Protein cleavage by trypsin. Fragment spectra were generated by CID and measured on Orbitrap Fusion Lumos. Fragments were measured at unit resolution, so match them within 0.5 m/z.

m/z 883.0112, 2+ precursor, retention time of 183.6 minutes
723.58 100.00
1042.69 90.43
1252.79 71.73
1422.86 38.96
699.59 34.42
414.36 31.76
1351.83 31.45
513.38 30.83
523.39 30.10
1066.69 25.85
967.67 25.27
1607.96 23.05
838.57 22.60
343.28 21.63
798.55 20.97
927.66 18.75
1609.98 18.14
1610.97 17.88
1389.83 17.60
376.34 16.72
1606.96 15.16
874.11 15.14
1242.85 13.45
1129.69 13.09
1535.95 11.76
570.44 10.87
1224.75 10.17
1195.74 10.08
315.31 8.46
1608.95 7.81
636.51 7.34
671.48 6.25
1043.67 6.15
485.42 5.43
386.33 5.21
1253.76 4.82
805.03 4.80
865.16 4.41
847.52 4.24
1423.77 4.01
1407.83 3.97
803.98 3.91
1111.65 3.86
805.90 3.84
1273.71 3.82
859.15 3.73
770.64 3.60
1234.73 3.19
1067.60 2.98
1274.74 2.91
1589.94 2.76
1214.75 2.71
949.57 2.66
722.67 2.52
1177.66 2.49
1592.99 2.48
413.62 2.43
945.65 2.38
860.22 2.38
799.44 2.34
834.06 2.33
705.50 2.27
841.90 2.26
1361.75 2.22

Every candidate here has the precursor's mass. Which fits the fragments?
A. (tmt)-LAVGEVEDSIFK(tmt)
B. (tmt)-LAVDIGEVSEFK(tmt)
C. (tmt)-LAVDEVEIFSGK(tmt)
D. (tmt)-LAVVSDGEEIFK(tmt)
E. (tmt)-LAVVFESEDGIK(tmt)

Candidate A.

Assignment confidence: 99%
What each peak is:
| m/z | ion |
|---|---|
| 376.34 | y1 |
| 523.39 | y2 |
| 636.51 | y3 |
| 723.58 | y4 |
| 838.57 | y5 |
| 967.67 | y6 |
| 1066.69 | y7 |
| 1195.74 | y8 |
| 1252.79 | y9 |
| 1351.83 | y10 |
| 1422.86 | y11 |
| 343.28 | b1 |
| 414.36 | b2 |
| 513.38 | b3 |
| 570.44 | b4 |
| 699.59 | b5 |
| 798.55 | b6 |
| 927.66 | b7 |
| 1042.69 | b8 |
| 1129.69 | b9 |
| 1242.85 | b10 |
| 1389.83 | b11 |
| 705.50 | y4-H2O |
| 949.57 | y6-H2O |
| 1177.66 | y8-H2O |
| 1234.73 | y9-H2O |
| 1111.65 | b9-H2O |
| 1224.75 | b10-H2O |
| 315.31 | a1 |
| 386.33 | a2 |
| 485.42 | a3 |
| 671.48 | a5 |
| 770.64 | a6 |
| 1214.75 | a10 |
| 1361.75 | a11 |
| 874.11 | precursor-H2O²⁺ |
| 799.44 | b6 M+1 |
| 1043.67 | b8 M+1 |
| 1067.60 | y7 M+1 |
| 1253.76 | y9 M+1 |
| 1423.77 | y11 M+1 |